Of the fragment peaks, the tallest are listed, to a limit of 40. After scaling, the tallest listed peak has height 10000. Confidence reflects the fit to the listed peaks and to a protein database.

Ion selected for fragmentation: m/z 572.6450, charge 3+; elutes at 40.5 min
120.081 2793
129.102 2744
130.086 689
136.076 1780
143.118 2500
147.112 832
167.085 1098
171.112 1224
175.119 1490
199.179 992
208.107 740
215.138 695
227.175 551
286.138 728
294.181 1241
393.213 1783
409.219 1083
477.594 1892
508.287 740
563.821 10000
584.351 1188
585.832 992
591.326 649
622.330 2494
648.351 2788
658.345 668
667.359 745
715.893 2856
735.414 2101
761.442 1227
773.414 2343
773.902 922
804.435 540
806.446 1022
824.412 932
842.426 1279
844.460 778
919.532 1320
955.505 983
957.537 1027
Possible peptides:
- GLDPYNVLAPKGASGTR, 0.90
Mods: none
Formula: C75H122N22O24
Theoretical neutral mass: 1714.9002 Da
Share of listed intensity explained: 29%
From protein: Cytochrome c oxidase subunit 5B, mitochondrial (COX5B, P10606)
Protein positions: 58-74
Observed mass: 1714.913 Da
Residues whose order the peaks leave open: G1-L2, N6-V7, P10-T16
Identified fragments: 175.12 -> y1 | 773.41 -> y8 | 844.46 -> y9 | 957.54 -> y10 | 585.83 -> y12++ | 667.36 -> y13++ | 715.89 -> y14++ | 477.59 -> y14+++ | 171.11 -> b2 | 286.14 -> b3 | 143.12 -> a2 | 136.08 -> Imm-Y

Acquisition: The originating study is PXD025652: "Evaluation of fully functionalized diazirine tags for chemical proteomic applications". Organism of origin: Homo sapiens. The proteins underwent trypsin digestion. Measured on Orbitrap Fusion Lumos (HCD).